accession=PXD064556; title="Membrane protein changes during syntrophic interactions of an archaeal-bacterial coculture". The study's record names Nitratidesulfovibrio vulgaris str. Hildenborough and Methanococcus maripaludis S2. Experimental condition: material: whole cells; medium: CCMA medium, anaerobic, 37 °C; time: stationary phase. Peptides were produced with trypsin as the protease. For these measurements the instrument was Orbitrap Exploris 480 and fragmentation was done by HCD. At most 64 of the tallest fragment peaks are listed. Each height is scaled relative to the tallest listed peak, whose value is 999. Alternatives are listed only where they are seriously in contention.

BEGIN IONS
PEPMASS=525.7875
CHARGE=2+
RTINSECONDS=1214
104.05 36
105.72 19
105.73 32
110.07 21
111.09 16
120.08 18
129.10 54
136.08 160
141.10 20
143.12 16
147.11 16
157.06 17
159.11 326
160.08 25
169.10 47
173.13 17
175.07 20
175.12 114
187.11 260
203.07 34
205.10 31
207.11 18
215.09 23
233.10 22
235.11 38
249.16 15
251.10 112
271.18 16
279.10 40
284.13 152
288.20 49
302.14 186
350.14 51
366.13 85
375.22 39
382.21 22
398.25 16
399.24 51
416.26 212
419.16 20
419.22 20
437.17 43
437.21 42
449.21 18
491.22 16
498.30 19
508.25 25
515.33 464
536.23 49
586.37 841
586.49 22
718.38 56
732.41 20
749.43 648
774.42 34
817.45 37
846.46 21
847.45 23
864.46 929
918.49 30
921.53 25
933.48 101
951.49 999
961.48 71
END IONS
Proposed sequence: VSDYAVQLR
Match confidence: 0.99
Could also be: none close
Modifications: none
Formula: C46H75N13O15
Matched intensity: 88%
Bond coverage: 8 of 8
Protein's organism: Nitratidesulfovibrio vulgaris
Order not fixed by the main ion series: none
Fragment ions: 136.08: imm. Y; 159.11: a2; 169.10: b2-H2O; 175.07: SD-CO internal; 175.12: y1; 187.11: b2; 203.07: SD internal; 207.11: YA-CO internal; 235.11: YA internal; 251.10: DY-CO internal; 271.18: y2-NH3; 279.10: DY internal; 284.13: b3-H2O; 288.20: y2; 302.14: b3; 350.14: DYA internal; 366.13: SDY internal; 375.22: y6^2+; 398.25: y3-H2O; 399.24: y3-NH3; 416.26: y3; 437.17: SDYA internal; 449.21: DYAV internal; 508.25: a5; 515.33: y4; 536.23: b5; 586.37: y5; 732.41: y6-NH3; 749.43: y6; 864.46: y7; 933.48: y8-H2O; 951.49: y8